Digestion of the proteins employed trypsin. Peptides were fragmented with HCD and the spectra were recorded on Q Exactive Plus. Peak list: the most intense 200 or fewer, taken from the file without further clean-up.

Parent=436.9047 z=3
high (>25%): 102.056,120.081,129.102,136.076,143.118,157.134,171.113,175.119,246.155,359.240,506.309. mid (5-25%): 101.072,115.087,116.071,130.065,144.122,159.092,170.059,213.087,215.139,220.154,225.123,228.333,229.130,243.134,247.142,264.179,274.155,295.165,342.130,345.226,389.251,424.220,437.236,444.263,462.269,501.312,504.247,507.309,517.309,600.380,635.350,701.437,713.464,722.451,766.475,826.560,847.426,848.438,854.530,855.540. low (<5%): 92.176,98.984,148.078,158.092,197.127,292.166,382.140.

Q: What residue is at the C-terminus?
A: The residue is arginine (R).

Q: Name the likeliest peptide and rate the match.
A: GLKYPDEFIAR [very strong, 99%]

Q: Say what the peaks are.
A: y1 at 175.119; y2 at 246.155; y3 at 359.240; y4 at 506.309; y5 at 635.350; y7 at 847.426; y7++ at 424.220; b2 at 171.113; b4 at 462.269; y1-NH3 at 158.092; y2-NH3 at 229.130; b4-H2O at 444.263; a2 at 143.118; int(PD) at 213.087; int(KY) at 292.166; int(PDE) at 342.130; int(KYPD) at 504.247; imm(E) at 102.056; imm(F) at 120.081; imm(Y) at 136.076; a2 isotope at 144.122; y4 isotope at 507.309

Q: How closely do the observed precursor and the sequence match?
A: Referenced to the computed m/z of 436.9031, the error is +3.7 ppm.

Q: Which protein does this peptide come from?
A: S-adenosylmethionine-dependent methyltransferase related protein (flmE, A0A0H3CB26), residues 9 to 19.